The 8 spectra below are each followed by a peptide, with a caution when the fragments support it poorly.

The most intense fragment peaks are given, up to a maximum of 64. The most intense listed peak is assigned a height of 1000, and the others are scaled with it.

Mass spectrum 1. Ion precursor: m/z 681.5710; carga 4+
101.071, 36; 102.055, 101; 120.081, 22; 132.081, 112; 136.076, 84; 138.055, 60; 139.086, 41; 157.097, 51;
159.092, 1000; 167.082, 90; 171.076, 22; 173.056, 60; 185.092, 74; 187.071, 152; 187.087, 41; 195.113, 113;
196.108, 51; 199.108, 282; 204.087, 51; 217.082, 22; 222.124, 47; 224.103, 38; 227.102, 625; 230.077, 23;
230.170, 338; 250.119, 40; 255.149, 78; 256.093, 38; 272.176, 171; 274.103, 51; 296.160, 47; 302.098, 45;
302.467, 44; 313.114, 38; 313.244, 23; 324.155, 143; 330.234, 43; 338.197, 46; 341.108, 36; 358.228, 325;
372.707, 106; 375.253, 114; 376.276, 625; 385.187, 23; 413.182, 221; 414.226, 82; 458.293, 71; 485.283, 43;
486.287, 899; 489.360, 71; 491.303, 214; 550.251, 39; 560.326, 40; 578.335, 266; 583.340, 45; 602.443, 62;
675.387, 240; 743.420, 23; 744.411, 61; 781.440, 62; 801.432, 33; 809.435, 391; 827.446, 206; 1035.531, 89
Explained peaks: no assignments
Best candidate: no confident match

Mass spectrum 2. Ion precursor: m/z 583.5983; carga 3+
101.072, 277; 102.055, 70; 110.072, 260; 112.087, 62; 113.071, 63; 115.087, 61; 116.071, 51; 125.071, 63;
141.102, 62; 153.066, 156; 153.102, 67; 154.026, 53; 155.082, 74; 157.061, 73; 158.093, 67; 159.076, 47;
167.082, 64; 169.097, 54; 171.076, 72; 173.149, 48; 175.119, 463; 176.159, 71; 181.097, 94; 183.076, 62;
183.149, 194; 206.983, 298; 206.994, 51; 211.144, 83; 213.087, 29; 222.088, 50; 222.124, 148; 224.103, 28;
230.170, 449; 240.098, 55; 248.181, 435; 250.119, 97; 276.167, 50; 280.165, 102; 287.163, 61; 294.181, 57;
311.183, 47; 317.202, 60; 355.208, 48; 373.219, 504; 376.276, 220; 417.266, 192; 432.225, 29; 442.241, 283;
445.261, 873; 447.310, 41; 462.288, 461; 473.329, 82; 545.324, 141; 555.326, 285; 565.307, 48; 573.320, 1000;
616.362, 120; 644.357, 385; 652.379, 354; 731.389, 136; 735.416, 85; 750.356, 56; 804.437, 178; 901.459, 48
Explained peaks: y1+ +R 175.119; y2+ +T 276.167; y3+ +P 373.219; y6+ +PLS[Phospho] 750.356; b1+ +[TMT6plex]-S 317.202; b3+ +GA 445.261; b4+ +Q 573.320; b5+ +A 644.357; b6+ +S 731.389; y1-NH3+ 158.093; y3-H2O+ 355.208; y4-H3PO4+ 442.241; y6-H3PO4+ 652.379; b8-H3PO4+ 901.459; a3+ 417.266; a4+ 545.324; a5+ 616.362; internal AS 159.076; internal PL-CO 183.149; internal PL 211.144; immonium Q 101.072; immonium R-NH3 112.087; cleaved tag 230.170
Best candidate: [TMT6plex]-SGAQASST[Phospho]PLS[Phospho]PTR
Certainty: likely
Could also be: [TMT6plex]-SGAQASS[Phospho]TPLS[Phospho]PTR (long shot)
Positional isomers that this scan does not fully resolve.

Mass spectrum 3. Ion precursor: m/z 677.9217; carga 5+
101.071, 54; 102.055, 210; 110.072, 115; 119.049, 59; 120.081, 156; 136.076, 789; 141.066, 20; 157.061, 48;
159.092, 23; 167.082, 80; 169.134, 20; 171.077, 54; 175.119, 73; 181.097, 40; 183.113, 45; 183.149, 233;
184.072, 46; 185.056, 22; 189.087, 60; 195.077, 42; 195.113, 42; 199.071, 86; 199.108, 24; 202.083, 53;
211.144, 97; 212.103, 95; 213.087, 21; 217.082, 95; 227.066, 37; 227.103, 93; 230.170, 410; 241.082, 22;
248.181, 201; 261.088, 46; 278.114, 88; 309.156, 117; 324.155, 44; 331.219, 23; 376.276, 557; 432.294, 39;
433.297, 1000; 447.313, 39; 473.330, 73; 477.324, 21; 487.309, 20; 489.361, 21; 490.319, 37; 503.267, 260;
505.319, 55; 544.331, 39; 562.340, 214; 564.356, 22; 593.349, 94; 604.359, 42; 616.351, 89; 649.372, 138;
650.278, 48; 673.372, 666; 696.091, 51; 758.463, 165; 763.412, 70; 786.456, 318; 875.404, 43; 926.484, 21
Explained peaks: no assignments
Best candidate: none found

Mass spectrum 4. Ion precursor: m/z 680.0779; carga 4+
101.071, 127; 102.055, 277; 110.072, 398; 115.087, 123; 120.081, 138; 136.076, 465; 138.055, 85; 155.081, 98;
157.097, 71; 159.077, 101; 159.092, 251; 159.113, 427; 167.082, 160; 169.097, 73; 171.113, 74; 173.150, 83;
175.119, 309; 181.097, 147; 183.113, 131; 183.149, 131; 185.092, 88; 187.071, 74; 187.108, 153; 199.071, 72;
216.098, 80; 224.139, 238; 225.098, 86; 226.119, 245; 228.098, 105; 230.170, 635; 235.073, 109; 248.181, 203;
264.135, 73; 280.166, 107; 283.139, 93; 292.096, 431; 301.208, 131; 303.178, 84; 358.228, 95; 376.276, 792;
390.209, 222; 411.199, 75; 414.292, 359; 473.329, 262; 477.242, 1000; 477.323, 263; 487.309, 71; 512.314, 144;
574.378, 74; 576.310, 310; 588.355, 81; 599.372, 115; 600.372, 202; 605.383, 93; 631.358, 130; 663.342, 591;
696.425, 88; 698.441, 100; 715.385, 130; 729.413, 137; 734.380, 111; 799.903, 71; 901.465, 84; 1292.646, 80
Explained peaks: no assignments
Best candidate: no reliable match

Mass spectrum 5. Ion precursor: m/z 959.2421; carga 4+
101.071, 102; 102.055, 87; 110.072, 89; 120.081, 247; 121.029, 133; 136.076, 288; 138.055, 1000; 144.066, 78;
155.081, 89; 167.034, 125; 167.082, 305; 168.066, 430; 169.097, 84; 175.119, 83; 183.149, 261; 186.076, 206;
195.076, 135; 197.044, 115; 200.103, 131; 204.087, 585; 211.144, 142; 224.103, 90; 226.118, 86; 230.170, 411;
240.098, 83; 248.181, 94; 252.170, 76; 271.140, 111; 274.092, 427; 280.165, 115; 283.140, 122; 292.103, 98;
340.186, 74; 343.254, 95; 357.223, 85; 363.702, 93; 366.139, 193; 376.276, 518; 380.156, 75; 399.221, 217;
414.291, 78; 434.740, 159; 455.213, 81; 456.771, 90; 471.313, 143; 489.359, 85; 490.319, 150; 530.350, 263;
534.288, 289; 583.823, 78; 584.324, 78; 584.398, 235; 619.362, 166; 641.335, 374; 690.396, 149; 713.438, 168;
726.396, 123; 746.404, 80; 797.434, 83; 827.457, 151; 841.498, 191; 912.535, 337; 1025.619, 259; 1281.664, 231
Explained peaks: no assignments
Best candidate: unassigned

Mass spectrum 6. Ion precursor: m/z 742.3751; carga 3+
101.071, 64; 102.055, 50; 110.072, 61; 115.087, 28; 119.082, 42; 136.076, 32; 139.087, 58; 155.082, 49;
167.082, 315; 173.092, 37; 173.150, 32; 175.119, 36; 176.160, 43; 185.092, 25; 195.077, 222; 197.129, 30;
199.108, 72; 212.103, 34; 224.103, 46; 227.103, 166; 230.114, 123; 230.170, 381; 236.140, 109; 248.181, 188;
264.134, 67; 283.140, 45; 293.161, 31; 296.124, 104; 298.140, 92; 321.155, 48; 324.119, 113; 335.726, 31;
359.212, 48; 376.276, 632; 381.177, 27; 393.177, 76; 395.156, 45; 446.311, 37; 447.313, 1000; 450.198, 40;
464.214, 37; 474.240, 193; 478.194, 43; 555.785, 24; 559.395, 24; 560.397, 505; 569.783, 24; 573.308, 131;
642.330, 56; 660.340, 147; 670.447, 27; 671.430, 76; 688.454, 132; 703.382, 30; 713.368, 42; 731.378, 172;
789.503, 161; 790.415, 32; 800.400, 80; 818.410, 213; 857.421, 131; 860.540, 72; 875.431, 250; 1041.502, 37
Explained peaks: y1+ +K[TMT6plex] 376.276; y2+ +A 447.313; y3+ +L 560.397; y4+ +Q 688.454; y5+ +T 789.503; y6+ +A 860.540; b1+ +[TMT6plex]-E 359.212; b2+ +D 474.240; b3+ +V 573.308; b4+ +S 660.340; b5+ +A 731.378; b6+ +S 818.410; b7+ +G 875.431; y4-H2O+ 670.447; y4-NH3+ 671.430; b4-H2O+ 642.330; b5-H2O+ 713.368; b6-H2O+ 800.400; b7-H2O+ 857.421; b9-H3PO4+ 1041.502; a5+ 703.382; a6+ 790.415; internal GP 155.082; internal AT 173.092; internal PE-CO 199.108; internal TQ-H2O 212.103; internal PE 227.103; internal TQ 230.114; internal PEA 298.140; immonium Q 101.071; immonium E 102.055; cleaved tag 230.170
Best candidate: [TMT6plex]-EDVSASGPS[Phospho]PEATQLAK[TMT6plex]
Certainty: near certain
Could also be: nothing close

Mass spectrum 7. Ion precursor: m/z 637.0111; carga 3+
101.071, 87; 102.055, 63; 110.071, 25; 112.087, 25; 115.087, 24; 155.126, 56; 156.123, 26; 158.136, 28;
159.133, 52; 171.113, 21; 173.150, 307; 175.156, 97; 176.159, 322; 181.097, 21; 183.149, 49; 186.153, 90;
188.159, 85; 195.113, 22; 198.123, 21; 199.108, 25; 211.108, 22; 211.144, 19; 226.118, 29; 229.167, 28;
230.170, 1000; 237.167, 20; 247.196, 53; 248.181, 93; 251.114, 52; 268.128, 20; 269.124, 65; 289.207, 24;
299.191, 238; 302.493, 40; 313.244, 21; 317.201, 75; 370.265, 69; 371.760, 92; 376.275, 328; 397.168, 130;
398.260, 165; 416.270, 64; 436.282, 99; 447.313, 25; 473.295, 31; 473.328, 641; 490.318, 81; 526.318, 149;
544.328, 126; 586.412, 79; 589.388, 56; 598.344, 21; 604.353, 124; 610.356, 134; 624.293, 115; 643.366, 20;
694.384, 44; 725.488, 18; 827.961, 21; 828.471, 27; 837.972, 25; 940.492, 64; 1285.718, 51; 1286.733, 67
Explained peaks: y1+ +K[TMT6plex] 376.275; y2+ +P 473.328; y2++ 237.167; y3+ +I 586.412; y4++ +R 371.760; y5++ +E 436.282; y9+ 1285.718; y9++ 643.366; b1+ +[TMT6plex]-S[Phospho] 397.168; b3+ +VQ 624.293; y4-NH3+ 725.488; b2-H3PO4+ 398.260; b3-H3PO4+ 526.318; b7-H3PO4+ 940.492; precursor-H3PO4+++ 604.353; immonium Q 101.071; immonium E 102.055; immonium R-NH3 112.087; cleaved tag 230.170; y9+ iso1 1286.733
Best candidate: [TMT6plex]-S[Phospho]VQPTSEERIPK[TMT6plex]
Certainty: near certain
Could also be: nothing close

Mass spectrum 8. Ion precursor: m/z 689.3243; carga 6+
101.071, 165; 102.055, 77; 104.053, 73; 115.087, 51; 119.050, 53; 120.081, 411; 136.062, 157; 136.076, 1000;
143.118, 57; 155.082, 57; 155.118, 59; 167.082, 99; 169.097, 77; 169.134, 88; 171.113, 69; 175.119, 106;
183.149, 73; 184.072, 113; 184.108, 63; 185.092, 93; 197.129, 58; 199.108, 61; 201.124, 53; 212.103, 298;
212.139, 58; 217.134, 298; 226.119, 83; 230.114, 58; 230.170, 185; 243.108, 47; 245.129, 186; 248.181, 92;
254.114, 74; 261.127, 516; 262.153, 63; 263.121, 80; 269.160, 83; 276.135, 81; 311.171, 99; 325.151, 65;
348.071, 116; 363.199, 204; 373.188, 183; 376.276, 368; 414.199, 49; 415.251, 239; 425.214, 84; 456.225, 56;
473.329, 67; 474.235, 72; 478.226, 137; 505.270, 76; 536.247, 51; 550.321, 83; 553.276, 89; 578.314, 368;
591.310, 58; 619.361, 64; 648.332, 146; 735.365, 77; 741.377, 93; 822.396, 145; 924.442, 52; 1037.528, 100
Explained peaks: no assignments
Best candidate: no confident match

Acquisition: Sample: Homo sapiens. Measured on Q Exactive.